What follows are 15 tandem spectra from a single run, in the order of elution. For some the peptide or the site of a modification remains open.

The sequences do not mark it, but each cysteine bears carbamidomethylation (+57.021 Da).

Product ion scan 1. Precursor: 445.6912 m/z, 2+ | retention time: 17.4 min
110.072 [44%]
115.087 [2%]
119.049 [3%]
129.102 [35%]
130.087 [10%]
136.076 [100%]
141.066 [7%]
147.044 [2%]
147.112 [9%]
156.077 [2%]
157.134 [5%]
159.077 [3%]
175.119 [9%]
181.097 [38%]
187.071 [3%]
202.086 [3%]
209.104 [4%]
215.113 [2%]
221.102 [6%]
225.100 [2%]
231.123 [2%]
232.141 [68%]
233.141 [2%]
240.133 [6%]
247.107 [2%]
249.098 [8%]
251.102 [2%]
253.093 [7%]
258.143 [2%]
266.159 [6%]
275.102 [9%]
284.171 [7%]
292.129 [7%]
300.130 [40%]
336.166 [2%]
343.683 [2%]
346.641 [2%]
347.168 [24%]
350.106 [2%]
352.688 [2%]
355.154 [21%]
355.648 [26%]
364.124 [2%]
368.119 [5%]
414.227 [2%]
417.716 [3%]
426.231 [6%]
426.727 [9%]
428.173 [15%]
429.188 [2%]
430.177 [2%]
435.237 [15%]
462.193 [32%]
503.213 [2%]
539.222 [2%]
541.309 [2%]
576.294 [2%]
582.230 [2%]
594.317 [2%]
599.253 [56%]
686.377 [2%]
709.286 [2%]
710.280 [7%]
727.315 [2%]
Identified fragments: 136.076 [imm Y]; 232.141 [y(2)]; 599.253 [y(5)]; 110.072 [imm H]; 300.130 [y(5)(2+)]; 462.193 [y(4)]; 355.648 [y(6)-NH3(2+)]; 347.168 [y(3)]; 355.154 [y(6)-H2O(2+)]; 175.119 [y(1)]; 275.102 [b(2)-NH3]; 710.280 [y(6)-NH3]; 292.129 [b(2)]; 253.093 [int(HD)]; 368.119 [int(HDD)]; 582.230 [y(5)-NH3]; 215.113 [y(2)-NH3]; 429.188 [b(3)]; 727.315 [y(6)]; 225.100 [int(HD-CO)]
Proposed peptides:
1) YQHDDGR, high, 99%
Modified residues: none
Elemental formula: C36H51N13O14
Mass error: +0.0 ppm
Explained intensity: 65%
From protein: Glia maturation factor beta (GMFB, P60983)
Position in protein: 75-81
Precursor neutral mass: 889.368 Da
Order not shown by the fragments: none

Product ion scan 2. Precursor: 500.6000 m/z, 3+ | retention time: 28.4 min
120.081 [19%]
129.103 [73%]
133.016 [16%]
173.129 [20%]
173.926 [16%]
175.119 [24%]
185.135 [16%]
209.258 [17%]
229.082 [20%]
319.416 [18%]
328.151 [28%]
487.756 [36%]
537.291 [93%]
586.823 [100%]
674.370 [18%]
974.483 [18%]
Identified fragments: 586.823 [y(11)(2+)]; 537.291 [y(10)(2+)]; 487.756 [y(9)(2+)]; 328.151 [b(3)]; 175.119 [y(1)]; 229.082 [b(2)]
Proposed peptides:
1) [Acetyl]-ADVVVGKDKGGEQR, fairly high, 90%
Modified residues: acetylation on the N-terminus
Elemental formula: C62H106N20O23
Mass error: +2.8 ppm
Explained intensity: 57%
From protein: Chromatin accessibility complex protein 1 (CHRAC1, Q9NRG0)
Position in protein: 2-15
Precursor neutral mass: 1498.778 Da
Order not shown by the fragments: A1-D2, G6-Q13

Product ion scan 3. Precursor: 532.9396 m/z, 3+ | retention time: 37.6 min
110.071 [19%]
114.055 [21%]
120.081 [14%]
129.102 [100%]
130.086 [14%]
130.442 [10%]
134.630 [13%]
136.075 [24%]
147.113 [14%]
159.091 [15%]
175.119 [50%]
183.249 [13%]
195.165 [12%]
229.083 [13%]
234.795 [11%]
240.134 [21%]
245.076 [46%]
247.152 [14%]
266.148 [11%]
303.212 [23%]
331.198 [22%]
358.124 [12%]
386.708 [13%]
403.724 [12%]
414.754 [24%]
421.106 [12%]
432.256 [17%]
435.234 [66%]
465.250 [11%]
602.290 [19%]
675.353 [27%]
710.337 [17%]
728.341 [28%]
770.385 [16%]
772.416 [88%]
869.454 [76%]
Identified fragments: 772.416 [y(6)]; 869.454 [y(7)]; 435.234 [y(7)(2+)]; 175.119 [y(1)]; 245.076 [int(DE)]; 728.341 [b(6)]; 675.353 [y(5)]; 303.212 [y(2)]; 114.055 [b(1)]; 710.337 [b(6)-H2O]; 432.256 [y(3)]; 159.091 [imm W]; 386.708 [y(6)(2+)]; 229.083 [b(2)]; 358.124 [b(3)]
Proposed peptides:
1) [Acetyl]-ADEEKLPPGWEKR, high, 99%
Modified residues: acetylation on the N-terminus
Elemental formula: C71H109N19O23
Mass error: +1.6 ppm
Explained intensity: 56%
Precursor neutral mass: 1595.797 Da
Order not shown by the fragments: E4-L6, G9-W10

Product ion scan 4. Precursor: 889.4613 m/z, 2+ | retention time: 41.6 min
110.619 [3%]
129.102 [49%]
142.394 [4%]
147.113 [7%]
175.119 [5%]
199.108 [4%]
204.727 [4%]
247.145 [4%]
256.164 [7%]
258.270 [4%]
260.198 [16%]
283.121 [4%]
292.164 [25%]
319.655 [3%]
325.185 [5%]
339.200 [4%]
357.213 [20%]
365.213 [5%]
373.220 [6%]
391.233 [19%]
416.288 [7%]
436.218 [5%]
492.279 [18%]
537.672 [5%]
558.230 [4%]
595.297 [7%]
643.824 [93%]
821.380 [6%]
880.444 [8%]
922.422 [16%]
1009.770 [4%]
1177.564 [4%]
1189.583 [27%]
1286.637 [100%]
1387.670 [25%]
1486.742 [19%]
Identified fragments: 1286.637 [y(12)]; 643.824 [y(12)(2+)]; 1189.583 [y(11)]; 292.164 [b(2)]; 1387.670 [y(13)]; 1486.742 [y(14)]; 391.233 [b(3)]; 492.279 [b(4)]; 922.422 [y(8)]; 880.444 [parent-H2O(2+)]; 595.297 [y(11)(2+)]; 821.380 [y(7)]; 373.220 [b(3)-H2O]; 175.119 [y(1)]; 199.108 [int(TP)]
Proposed peptides:
1) YKVTPPAVTGSPEFER, fairly high, 90%
Modified residues: none
Elemental formula: C81H124N20O25
Mass error: +1.9 ppm
Explained intensity: 69%
From protein: Microsomal glutathione S-transferase 2 (MGST2, Q99735)
Position in protein: 33-48
Precursor neutral mass: 1776.908 Da
Order not shown by the fragments: Y1-K2, P6-V8, G10-E15

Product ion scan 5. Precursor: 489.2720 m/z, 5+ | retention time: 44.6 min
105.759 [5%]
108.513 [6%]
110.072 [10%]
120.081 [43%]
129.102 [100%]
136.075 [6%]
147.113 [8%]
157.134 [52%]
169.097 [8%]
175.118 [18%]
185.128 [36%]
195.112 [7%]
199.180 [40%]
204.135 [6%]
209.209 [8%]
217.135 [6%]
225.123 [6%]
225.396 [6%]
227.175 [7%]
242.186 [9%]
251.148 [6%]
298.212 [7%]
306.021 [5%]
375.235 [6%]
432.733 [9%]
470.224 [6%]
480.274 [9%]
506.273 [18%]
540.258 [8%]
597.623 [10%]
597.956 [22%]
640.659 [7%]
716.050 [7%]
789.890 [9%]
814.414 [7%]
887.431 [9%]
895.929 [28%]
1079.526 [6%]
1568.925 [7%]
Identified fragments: 157.134 [a(2)]; 185.128 [b(2)]; 895.929 [y(15)(2+)]; 506.273 [y(4)]; 175.118 [y(1)]; 110.072 [imm H]; 597.623 [y(15)(3+)]; 887.431 [y(15)-NH3(2+)]; 789.890 [y(13)(2+)]; 540.258 [y(9)(2+)]; 298.212 [b(3)]; 375.235 [y(3)]; 470.224 [int(PDKE)]; 1079.526 [y(9)]
Proposed peptides:
1) IALLLKPDKEIEHQGNHMTVR, fairly high, 90%
Modified residues: none
Elemental formula: C107H180N32O31S
Mass error: +0.9 ppm
Explained intensity: 39%
From protein: Retinol-binding protein 5 (RBP5, P82980)
Position in protein: 33-53
Precursor neutral mass: 2441.324 Da
Order not shown by the fragments: I1-A2, L4-K6, P7-D8, K9-E12, H13-H17, T19-V20

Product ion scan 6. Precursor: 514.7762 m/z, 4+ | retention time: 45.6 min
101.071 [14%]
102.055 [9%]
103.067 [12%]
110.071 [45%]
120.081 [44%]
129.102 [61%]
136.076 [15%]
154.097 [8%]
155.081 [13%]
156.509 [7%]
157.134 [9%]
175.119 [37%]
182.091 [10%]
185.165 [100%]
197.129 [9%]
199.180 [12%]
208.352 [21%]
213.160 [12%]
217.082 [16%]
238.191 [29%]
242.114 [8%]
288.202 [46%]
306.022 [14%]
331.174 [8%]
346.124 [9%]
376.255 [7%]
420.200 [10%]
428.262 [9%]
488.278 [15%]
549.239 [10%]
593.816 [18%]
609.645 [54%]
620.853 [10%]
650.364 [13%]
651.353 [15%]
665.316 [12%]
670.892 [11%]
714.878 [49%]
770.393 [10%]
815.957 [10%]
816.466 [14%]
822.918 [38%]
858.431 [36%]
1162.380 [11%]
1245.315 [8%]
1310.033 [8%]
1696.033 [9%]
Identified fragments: 185.165 [a(2)]; 714.878 [y(11)(2+)]; 288.202 [y(2)]; 110.071 [imm H]; 822.918 [y(13)(2+)]; 175.119 [y(1)]; 858.431 [y(14)(2+)]; 593.816 [y(9)(2+)]; 217.082 [int(SE)]; 651.353 [y(5)]; 488.278 [y(4)]; 136.076 [imm Y]; 101.071 [imm Q]; 650.364 [y(10)(2+)]; 213.160 [b(2)]; 770.393 [y(6)-H2O]; 346.124 [int(SEE)]; 102.055 [imm E]
Proposed peptides:
1) LVQASEELLREHYAELR, high, 99%
Modified residues: none
Elemental formula: C90H146N26O29
Mass error: +0.4 ppm
Explained intensity: 53%
From protein: Nucleoside diphosphate kinase 3 (NME3, Q13232)
Position in protein: 57-73
Precursor neutral mass: 2055.076 Da
Order not shown by the fragments: L1-V2, S5-E6, L9-H12, A14-E15

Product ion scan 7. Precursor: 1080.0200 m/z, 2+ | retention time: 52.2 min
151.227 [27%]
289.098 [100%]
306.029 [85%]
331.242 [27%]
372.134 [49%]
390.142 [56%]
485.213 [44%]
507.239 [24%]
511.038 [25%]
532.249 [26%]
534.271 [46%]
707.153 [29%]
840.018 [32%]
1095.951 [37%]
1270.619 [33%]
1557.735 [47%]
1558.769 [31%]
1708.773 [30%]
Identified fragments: 289.098 [b(2)]; 390.142 [b(3)]; 372.134 [b(3)-H2O]; 1557.735 [y(12)]; 534.271 [y(4)]; 485.213 [b(4)-H2O]; 1270.619 [y(10)]
Proposed peptides:
1) CQTIVTWEEEHLVCVQK, fairly high, 90%
Modified residues: only the fixed ones
Elemental formula: C93H147N25O30S2
Mass error: +3.1 ppm
Explained intensity: 50%
From protein: Retinol-binding protein 5 (RBP5, P82980)
Position in protein: 83-99
Precursor neutral mass: 2158.025 Da
Order not shown by the fragments: C1-Q2, I4-V5, T6-W7, E8-V13, C14-K17

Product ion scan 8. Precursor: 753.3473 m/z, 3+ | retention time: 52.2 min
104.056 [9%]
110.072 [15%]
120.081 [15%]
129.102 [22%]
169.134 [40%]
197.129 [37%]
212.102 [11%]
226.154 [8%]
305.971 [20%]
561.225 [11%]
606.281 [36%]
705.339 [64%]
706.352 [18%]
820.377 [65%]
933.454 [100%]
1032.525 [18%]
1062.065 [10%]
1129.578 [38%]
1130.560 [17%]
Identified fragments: 933.454 [y(7)]; 820.377 [y(6)]; 705.339 [y(5)]; 169.134 [int(PV-CO)]; 1129.578 [y(9)]; 197.129 [int(PV)]; 606.281 [y(4)]; 1032.525 [y(8)]; 110.072 [imm H]; 212.102 [b(2)]; 104.056 [imm M]
Proposed peptides:
1) NPDSHGYDKDPVLDVWNMR, fairly high, 90%
Modified residues: none
Elemental formula: C98H144N28O32S
Mass error: -0.9 ppm
Explained intensity: 78%
From protein: NADH dehydrogenase [ubiquinone] 1 beta subcomplex subunit 11, mitochondrial (NDUFB11, Q9NX14)
Position in protein: 70-88
Precursor neutral mass: 2257.020 Da
Order not shown by the fragments: N1-P2, D3-D10, W16-R19

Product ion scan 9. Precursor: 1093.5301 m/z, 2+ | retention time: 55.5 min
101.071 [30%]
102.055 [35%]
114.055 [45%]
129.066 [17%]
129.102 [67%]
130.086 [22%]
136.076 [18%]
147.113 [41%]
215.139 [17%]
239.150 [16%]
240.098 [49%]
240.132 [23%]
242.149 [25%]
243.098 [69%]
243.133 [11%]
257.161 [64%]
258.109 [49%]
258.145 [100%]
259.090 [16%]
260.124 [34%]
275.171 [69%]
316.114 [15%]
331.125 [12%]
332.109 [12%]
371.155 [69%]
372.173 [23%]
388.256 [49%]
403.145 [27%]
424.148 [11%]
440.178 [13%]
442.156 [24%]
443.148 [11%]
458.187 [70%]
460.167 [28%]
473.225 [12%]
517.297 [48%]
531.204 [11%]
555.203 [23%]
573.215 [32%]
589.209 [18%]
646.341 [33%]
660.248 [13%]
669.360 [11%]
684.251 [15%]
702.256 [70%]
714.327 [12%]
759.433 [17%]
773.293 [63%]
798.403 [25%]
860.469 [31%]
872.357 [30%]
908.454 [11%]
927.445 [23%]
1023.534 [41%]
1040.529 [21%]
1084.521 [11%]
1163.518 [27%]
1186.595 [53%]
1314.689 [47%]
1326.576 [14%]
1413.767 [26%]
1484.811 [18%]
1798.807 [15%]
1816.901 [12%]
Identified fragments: 258.145 [y(2)-NH3]; 458.187 [b(4)]; 702.256 [b(6)]; 243.098 [b(2)]; 275.171 [y(2)]; 371.155 [b(3)]; 129.102 [y(1)-H2O]; 257.161 [y(2)-H2O]; 773.293 [b(7)]; 1186.595 [y(9)]; 258.109 [int(EQ)]; 388.256 [y(3)]; 240.098 [int(EQ-H2O)]; 517.297 [y(4)]; 1314.689 [y(10)]; 114.055 [b(1)]; 1023.534 [y(8)]; 147.113 [y(1)]; 102.055 [imm E]; 646.341 [y(5)]; 573.215 [b(5)]; 860.469 [y(7)]; 872.357 [b(8)]; 101.071 [imm Q]; 460.167 [int(EQSD)]; 403.145 [int(SDEA)]; 1163.518 [b(10)]; 1413.767 [y(11)]; 242.149 [int(IQ)]; 555.203 [b(5)-H2O]; 372.173 [int(LEE)]; 130.086 [y(1)-NH3]; 1484.811 [y(12)]; 136.076 [imm Y]; 759.433 [y(6)]; 215.139 [int(TL)]; 259.090 [int(EE)]; 684.251 [b(6)-H2O]; 316.114 [int(DEA)]; 1798.807 [b(15)]; 1326.576 [b(11)]; 440.178 [b(4)-H2O]; 332.109 [int(SDE)]; 473.225 [int(TLEE)]; 331.125 [int(QSD)]; 714.327 [b(12)(2+)]; 1084.521 [parent-H2O(2+)]; 908.454 [y(15)(2+)]; 243.133 [int(LE)]
Proposed peptides:
1) [Acetyl]-AEQSDEAVKYYTLEEIQK, high, 99%
Modified residues: acetylation on the N-terminus
Elemental formula: C96H148N22O36
Mass error: +1.4 ppm
Explained intensity: 86%
From protein: Cytochrome b5 (CYB5A, P00167)
Position in protein: 2-19
Precursor neutral mass: 2185.046 Da
Order not shown by the fragments: none

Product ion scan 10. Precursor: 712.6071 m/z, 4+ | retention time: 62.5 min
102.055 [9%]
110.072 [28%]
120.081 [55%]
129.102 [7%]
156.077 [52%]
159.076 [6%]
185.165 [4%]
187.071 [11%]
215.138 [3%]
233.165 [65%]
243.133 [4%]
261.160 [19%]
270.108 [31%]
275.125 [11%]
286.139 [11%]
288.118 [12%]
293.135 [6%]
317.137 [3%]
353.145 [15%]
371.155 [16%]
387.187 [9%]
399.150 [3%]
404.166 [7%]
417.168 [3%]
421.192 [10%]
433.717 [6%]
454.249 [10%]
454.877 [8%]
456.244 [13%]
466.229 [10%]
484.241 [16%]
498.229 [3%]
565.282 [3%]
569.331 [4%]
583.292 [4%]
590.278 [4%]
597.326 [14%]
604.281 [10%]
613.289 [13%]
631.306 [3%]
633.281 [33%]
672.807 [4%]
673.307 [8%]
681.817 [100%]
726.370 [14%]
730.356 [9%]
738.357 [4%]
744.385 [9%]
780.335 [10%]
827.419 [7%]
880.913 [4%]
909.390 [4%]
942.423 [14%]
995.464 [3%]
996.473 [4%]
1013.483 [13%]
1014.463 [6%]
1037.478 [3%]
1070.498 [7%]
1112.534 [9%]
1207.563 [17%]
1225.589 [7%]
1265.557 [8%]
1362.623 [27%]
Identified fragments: 681.817 [y(11)(2+)]; 233.165 [a(2)]; 120.081 [imm F]; 156.077 [y(1)]; 633.281 [y(5)]; 270.108 [int(PGD)]; 110.072 [imm H]; 1362.623 [y(11)]; 261.160 [b(2)]; 484.241 [int(PGDTI)]; 371.155 [int(PGDT)]; 726.370 [b(7)-H2O]; 597.326 [int(PGDTIL)]; 613.289 [b(6)-H2O]; 288.118 [int(ETG)]; 275.125 [y(2)-H2O]; 286.139 [int(GEV)]; 187.071 [int(GE)]; 421.192 [y(3)]; 454.249 [int(PPMK)]; 780.335 [y(6)]; 744.385 [b(7)]; 102.055 [imm E]; 387.187 [int(GDTI)]; 730.356 [int(PPMKEF)]; 1265.557 [y(10)]; 673.307 [y(11)-NH3(2+)]; 454.877 [y(11)(3+)]; 404.166 [y(3)-NH3]; 293.135 [y(2)]; 159.076 [int(TG)]; 243.133 [int(LE)]; 738.357 [y(12)(2+)]; 672.807 [y(11)-H2O(2+)]; 909.390 [y(7)]; 880.913 [y(15)(2+)]; 583.292 [int(PPMKE)]; 631.306 [b(6)]; 1037.478 [y(8)]; 317.137 [y(5)(2+)]; 215.138 [int(TI)]
Proposed peptides:
1) IFPGDTILETGEVIPPMKEFPDQHH, high, 99%
Modified residues: none
Elemental formula: C130H195N31O39S
Mass error: +1.5 ppm
Explained intensity: 80%
From protein: NADH dehydrogenase [ubiquinone] 1 beta subcomplex subunit 6 (NDUFB6, O95139)
Position in protein: 104-128
Precursor neutral mass: 2846.399 Da
Order not shown by the fragments: I1-F2, P3-T6, L8-T10, G11-V13, P16-M17, P21-D22

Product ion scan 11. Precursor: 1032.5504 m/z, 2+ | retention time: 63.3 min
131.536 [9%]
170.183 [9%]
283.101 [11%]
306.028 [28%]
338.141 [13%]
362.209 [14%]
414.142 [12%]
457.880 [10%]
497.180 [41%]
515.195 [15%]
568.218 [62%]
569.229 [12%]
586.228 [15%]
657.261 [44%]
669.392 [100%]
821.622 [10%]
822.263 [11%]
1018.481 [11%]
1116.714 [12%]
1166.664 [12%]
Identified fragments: 669.392 [y(6)]; 568.218 [b(6)-H2O]; 657.261 [b(7)]; 497.180 [b(5)-H2O]; 515.195 [b(5)]; 586.228 [b(6)]; 362.209 [y(3)]; 414.142 [b(4)]; 283.101 [b(3)]
Proposed peptides:
1) [Gln->pyro-Glu]-QGNMTAALQAALKNPPINTK, fairly high, 90%
Modified residues: cyclisation to pyroglutamate on the N-terminus
Elemental formula: C89H150N26O28S
Mass error: +1.4 ppm
Explained intensity: 70%
From protein: Actin-related protein 2/3 complex subunit 5 (ARPC5, O15511)
Position in protein: 48-67
Precursor neutral mass: 2063.086 Da
Order not shown by the fragments: Q1-N3, L8-N14, P15-I17, N18-K20

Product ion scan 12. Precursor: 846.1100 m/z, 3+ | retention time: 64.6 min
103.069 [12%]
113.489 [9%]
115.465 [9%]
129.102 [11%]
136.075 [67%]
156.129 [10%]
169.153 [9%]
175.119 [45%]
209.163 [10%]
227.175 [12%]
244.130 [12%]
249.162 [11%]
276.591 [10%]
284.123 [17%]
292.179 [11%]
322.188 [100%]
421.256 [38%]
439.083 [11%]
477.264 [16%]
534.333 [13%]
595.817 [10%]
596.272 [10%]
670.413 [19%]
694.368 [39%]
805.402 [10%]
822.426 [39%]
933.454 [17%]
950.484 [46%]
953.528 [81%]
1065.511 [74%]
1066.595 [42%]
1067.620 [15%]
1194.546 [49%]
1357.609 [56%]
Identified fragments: 322.188 [y(2)]; 953.528 [b(9)]; 1065.511 [y(8)]; 136.075 [imm Y]; 1357.609 [y(10)]; 1194.546 [y(9)]; 950.484 [y(7)]; 175.119 [y(1)]; 1066.595 [b(10)]; 694.368 [y(5)]; 822.426 [y(6)]; 421.256 [y(3)]; 670.413 [b(6)]; 933.454 [y(7)-NH3]; 284.123 [int(PAD)]; 477.264 [b(9)(2+)]; 534.333 [y(4)]; 244.130 [int(DK)]; 227.175 [b(2)]; 209.163 [b(2)-H2O]; 805.402 [y(6)-NH3]
Proposed peptides:
1) ILDKSLPADILYEDQQCLVFR, high, 99%
Modified residues: only the fixed ones
Elemental formula: C114H182N28O35S
Mass error: +1.5 ppm
Explained intensity: 85%
From protein: Adenosine 5'-monophosphoramidase HINT2 (HINT2, Q9BX68)
Position in protein: 59-79
Precursor neutral mass: 2535.308 Da
Order not shown by the fragments: D3-L6, P7-D9

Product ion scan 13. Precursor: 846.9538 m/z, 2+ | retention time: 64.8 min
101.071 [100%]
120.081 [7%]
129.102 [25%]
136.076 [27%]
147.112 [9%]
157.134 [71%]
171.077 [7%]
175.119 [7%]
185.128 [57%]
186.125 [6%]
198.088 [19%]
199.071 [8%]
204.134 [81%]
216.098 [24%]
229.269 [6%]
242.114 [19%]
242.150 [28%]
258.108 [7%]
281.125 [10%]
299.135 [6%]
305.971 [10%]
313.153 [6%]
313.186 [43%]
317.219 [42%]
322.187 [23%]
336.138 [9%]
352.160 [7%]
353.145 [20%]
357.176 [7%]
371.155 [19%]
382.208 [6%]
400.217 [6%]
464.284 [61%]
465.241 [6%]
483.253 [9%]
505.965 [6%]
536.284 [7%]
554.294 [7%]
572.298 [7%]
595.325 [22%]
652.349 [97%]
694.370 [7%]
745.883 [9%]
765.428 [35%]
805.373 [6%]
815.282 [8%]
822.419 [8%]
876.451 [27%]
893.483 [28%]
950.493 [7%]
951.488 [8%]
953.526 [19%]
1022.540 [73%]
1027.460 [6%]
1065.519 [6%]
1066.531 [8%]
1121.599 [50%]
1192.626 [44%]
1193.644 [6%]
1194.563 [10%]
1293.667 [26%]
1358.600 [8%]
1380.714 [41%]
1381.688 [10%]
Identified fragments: 101.071 [imm Q]; 652.349 [y(6)]; 204.134 [y(2)]; 1022.540 [y(9)]; 157.134 [a(2)]; 464.284 [y(4)]; 185.128 [b(2)]; 1121.599 [y(10)]; 1192.626 [y(11)]; 313.186 [b(3)]; 317.219 [y(3)]; 1380.714 [y(13)]; 765.428 [y(7)]; 242.150 [int(LQ)]; 893.483 [y(8)]; 876.451 [y(8)-NH3]; 1293.667 [y(12)]; 129.102 [y(1)-H2O]; 216.098 [int(QS)]; 595.325 [y(5)]; 198.088 [int(QS-H2O)]; 745.883 [y(14)-H2O(2+)]; 483.253 [b(5)-H2O]; 336.138 [int(GMF)]; 147.112 [y(1)]; 357.176 [int(VEQ)]; 572.298 [b(6)]; 554.294 [b(6)-H2O]; 120.081 [imm F]; 258.108 [int(EQ)]; 400.217 [b(4)]; 382.208 [b(4)-H2O]
Proposed peptides:
1) ALQSTAVEQIGMFLGK, high, 99%
Modified residues: none
Elemental formula: C75H125N19O23S
Mass error: +0.8 ppm
Explained intensity: 77%
From protein: Atypical kinase COQ8A, mitochondrial (COQ8A, Q8NI60)
Position in protein: 42-57
Precursor neutral mass: 1691.893 Da
Order not shown by the fragments: A1-L2

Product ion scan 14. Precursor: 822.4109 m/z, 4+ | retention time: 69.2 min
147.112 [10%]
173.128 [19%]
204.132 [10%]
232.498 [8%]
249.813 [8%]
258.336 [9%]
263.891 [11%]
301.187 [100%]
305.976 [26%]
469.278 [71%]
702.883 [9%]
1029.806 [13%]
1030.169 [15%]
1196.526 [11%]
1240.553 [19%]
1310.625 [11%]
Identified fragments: 301.187 [y(3)]; 469.278 [y(5)]; 173.128 [a(2)]; 204.132 [y(2)]; 147.112 [y(1)]; 702.883 [y(13)(2+)]
Proposed peptides:
1) ISEEALRADGFGDNPFYHCLVAEILPAPGK, low, 60%
Precursor neutral mass: 3285.614 Da

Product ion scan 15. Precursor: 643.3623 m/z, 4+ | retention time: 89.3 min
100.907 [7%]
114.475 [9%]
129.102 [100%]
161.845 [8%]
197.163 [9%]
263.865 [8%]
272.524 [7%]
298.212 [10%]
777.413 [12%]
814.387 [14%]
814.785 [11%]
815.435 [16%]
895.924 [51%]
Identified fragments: 895.924 [y(15)(2+)]; 814.387 [y(7)]; 814.785 [y(21)(3+)]; 298.212 [int(IAL)]
Proposed peptides:
1) KIALLLKPDKEIEHQGNHMTVR, low, 60%
Precursor neutral mass: 2569.420 Da

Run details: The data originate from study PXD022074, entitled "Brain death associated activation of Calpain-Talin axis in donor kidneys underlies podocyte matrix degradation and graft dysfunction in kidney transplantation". Biological source: Homo sapiens. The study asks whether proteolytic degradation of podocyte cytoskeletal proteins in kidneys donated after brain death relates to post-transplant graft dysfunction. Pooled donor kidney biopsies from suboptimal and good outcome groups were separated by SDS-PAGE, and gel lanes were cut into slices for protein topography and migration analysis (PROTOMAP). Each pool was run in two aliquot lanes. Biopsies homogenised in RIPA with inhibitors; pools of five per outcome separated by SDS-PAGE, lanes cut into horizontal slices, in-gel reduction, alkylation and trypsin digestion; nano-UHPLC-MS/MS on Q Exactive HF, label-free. Recorded for this sample: run type: fraction series; material: kidney cortex biopsy, pooled; fraction: gel slice 22. The protease used was trypsin. The experiment used Q Exactive HF as its mass spectrometer.